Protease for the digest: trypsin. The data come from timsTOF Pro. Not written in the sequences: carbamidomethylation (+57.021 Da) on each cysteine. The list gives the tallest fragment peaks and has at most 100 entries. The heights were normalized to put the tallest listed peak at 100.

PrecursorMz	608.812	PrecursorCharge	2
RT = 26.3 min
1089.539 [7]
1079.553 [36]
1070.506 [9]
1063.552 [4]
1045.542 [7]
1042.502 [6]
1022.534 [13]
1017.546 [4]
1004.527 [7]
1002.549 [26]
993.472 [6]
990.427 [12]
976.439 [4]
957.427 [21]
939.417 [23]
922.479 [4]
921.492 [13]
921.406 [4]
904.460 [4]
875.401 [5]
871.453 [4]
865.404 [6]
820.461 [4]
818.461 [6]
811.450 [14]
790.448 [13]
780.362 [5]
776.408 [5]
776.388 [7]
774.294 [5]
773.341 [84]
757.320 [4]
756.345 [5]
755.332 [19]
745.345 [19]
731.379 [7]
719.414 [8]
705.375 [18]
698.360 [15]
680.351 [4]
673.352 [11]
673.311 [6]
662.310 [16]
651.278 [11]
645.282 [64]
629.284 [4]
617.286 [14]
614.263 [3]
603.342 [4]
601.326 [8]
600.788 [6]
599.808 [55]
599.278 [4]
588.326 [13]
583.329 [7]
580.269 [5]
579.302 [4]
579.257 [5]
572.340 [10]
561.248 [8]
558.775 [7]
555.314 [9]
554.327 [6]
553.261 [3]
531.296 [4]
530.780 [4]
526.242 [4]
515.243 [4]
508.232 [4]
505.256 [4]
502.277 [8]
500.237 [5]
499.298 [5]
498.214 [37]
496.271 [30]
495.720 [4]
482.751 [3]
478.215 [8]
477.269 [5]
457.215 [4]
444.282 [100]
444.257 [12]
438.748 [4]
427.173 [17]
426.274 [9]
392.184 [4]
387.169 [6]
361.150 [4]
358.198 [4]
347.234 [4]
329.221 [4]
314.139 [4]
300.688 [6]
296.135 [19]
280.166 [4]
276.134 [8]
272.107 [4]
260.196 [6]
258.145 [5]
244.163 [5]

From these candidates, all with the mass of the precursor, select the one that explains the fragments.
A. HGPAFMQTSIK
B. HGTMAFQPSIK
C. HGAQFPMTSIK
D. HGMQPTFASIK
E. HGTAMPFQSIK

Answer: B

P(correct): 0.99
Fragment assignments:
260.196,y2
276.134,int(FQ)
296.135,b3
314.139,b6-H2O++
329.221,y3-H2O
347.234,y3
387.169,b7++
426.274,y4-H2O
427.173,b4
444.282,y4
478.215,int(MAFQ)
498.214,b5
554.327,y5-H2O
555.314,y5-NH3
572.340,y5
599.808,prec-H2O++
617.286,a6
645.282,b6
719.414,y6
745.345,a7
755.332,b7-H2O
773.341,b7
790.448,y7
904.460,y8-NH3
921.492,y8
939.417,b9-H2O
957.427,b9
1004.527,y9-H2O
1022.534,y9
1070.506,b10
1079.553,y10
Probably co-isolated: KSPSLSVGDISK [z=2] - y7 705.375, y8 818.461, b9 871.453, y10 1002.549